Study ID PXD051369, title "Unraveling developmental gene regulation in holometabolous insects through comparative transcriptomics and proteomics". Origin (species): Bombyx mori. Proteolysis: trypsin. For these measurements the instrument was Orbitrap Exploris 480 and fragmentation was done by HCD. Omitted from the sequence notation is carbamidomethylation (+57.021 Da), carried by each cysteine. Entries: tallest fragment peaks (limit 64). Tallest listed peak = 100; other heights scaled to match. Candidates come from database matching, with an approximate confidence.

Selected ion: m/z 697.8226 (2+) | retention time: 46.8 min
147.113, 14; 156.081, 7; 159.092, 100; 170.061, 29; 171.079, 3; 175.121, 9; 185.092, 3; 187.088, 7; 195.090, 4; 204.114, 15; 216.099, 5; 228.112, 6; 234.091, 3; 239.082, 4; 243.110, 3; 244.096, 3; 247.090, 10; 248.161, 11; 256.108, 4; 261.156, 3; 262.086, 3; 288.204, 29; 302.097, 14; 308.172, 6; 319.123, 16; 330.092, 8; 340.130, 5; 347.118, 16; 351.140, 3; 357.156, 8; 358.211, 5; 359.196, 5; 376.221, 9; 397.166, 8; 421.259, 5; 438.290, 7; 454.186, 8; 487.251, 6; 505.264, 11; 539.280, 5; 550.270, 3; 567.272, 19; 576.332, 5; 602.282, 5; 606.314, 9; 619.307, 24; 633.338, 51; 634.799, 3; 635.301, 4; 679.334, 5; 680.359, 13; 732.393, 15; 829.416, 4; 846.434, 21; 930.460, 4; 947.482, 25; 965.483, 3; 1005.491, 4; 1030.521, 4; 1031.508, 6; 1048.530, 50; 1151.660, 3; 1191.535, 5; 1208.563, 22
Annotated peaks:
- y1, 147.113
- Imm-W, 159.092
- int. TN, 216.099
- int. CT-28, 234.091
- int. NE, 244.096
- y2, 248.161
- int. CT, 262.086
- a2, 319.123
- b2, 347.118
- y3-18, 358.211
- y3-17, 359.196
- y3, 376.221
- y4-18, 487.251
- y4, 505.264
- y5-17, 602.282
- y5, 619.307
- y6, 732.393
- y7-17, 829.416
- y7, 846.434
- y8-17, 930.460
- y8, 947.482
- y9-18, 1030.521
- y9-17, 1031.508
- y9, 1048.530
- y10-17, 1191.535
- y10, 1208.563
Interpretation: WCTTNLNEQTK 99%
PTMs: only the fixed ones; Calculated mass: 1393.6296 Da; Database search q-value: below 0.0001; Protein: Transferrin-like domain-containing protein (A0A8R2AJ17); Protein positions: 384-394; Precursor neutral mass: 1393.631 Da; Order not fixed by the main ion series: none